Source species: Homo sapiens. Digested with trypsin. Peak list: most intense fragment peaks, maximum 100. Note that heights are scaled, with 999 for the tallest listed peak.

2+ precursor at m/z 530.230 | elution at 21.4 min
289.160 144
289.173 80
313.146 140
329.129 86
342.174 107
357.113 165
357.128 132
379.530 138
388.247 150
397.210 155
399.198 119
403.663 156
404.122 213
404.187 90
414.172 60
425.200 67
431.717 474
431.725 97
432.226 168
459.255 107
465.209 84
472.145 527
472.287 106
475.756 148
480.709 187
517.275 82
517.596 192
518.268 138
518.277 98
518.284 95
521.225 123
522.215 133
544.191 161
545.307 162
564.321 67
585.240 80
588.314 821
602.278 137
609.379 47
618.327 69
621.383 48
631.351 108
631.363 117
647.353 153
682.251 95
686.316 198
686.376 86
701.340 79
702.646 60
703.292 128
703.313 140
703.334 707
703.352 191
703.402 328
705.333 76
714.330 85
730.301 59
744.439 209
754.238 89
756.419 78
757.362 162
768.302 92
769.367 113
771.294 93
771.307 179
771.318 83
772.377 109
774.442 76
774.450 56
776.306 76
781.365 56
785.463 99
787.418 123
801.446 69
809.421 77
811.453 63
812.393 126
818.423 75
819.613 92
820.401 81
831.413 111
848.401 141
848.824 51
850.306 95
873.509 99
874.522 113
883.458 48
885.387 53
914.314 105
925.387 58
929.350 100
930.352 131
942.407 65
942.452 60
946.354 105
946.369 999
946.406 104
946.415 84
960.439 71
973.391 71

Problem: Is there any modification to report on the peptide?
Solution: Yes, list phosphorylation on Y2.

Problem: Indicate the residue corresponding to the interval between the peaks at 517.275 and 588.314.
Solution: Peak-to-peak difference 71.039; matches alanine (A), residue mass 71.037.

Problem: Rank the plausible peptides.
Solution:
* IY(+79.97)DALDNR [99%]

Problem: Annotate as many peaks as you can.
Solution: y7 = 946.369, y5 = 588.314, y6 = 703.334, b3 = 472.145, y6-NH3 = 686.316, y2 = 289.160, b2 = 357.128, precursor-H2O²⁺ = 521.225, y7-NH3 = 929.350, b6 = 771.294, y3 = 404.187, a2 = 329.129, y4 = 517.275

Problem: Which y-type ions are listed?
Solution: y2, y3, y4, y5, y6 and y7.

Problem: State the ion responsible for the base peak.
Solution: The peak at m/z 946.369 is y7: the last 7 residues (YDALDNR), charge 1+.